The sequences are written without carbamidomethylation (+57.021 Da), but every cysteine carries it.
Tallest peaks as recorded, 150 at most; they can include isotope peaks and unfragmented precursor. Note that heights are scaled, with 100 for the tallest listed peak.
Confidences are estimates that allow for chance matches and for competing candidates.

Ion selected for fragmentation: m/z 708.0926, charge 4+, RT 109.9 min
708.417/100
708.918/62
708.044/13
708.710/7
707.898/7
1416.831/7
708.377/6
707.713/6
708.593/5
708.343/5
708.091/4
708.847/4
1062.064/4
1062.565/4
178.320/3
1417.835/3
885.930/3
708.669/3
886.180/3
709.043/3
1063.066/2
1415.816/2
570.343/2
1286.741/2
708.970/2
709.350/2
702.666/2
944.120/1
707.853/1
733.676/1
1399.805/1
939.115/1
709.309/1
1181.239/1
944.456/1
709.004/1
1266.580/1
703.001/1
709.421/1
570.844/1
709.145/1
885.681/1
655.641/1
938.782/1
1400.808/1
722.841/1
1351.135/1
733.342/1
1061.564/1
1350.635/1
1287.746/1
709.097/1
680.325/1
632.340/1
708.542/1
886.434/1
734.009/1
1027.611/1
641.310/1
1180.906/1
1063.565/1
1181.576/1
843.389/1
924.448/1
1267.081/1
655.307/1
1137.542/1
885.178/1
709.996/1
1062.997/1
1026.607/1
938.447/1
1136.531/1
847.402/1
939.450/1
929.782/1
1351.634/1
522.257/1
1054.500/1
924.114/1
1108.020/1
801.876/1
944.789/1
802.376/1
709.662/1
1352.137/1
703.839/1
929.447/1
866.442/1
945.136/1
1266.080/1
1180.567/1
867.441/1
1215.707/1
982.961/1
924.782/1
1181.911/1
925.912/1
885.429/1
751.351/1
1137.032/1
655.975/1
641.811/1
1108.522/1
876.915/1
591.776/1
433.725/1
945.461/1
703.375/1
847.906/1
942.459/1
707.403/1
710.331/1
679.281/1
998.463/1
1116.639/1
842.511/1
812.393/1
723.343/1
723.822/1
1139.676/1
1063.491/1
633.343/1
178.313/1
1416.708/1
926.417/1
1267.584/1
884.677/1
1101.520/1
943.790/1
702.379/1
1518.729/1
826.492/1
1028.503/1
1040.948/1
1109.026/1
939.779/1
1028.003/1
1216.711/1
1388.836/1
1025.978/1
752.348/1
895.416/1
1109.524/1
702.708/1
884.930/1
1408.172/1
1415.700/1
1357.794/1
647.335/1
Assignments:
ion	m/z
y7^2	433.725
y5	632.340
y5 iso1	633.343
c11^2	647.335
b17^3	655.307
b17^3 iso1	655.641
b17^3 iso2	655.975
y6	703.375
parent-NH3^4	703.839
parent^4	708.091
parent^4 iso1	708.343
b19^3	733.342
b19^3 iso1	733.676
b19^3 iso2	734.009
c14^2	812.393
z14^2	847.402
z14^2 iso1	847.906
y7	866.442
y7 iso1	867.441
c15^2	876.915
parent^3	943.790
z17^2	1028.003
z17^2 iso1	1028.503
z18^2	1101.520
c19^2	1108.020
c19^2 iso1	1108.522
c19^2 iso2	1109.026
c19^2 iso3	1109.524
c20^2	1136.531
c20^2 iso1	1137.032
c20^2 iso2	1137.542
z21^2	1266.080
z21^2 iso1	1266.580
z21^2 iso2	1267.081
z21^2 iso3	1267.584
c23^2	1350.635
c23^2 iso1	1351.135
c23^2 iso2	1351.634
c23^2 iso3	1352.137
Possible sequences: {"KPGDVDM[Oxidation]TIFRENSEDIYAGIEWK": "secure, 99%"}
PTMs: oxidation on M7
Elemental formula: C125H189N31O42S
Precursor mass error: +3.0 ppm
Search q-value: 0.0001
Neutral mass: 2828.341 Da

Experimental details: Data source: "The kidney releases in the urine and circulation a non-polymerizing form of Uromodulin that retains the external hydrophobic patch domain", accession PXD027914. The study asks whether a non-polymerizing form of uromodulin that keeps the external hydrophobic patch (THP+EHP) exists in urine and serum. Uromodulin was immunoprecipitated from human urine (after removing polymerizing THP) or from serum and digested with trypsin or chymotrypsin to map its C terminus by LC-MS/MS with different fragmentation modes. Recorded for this sample: organism: Homo sapiens; method: Orbitrap Fusion Lumos, trypsin digest, EThcD. The sample was digested using trypsin. Fragmentation by EThcD.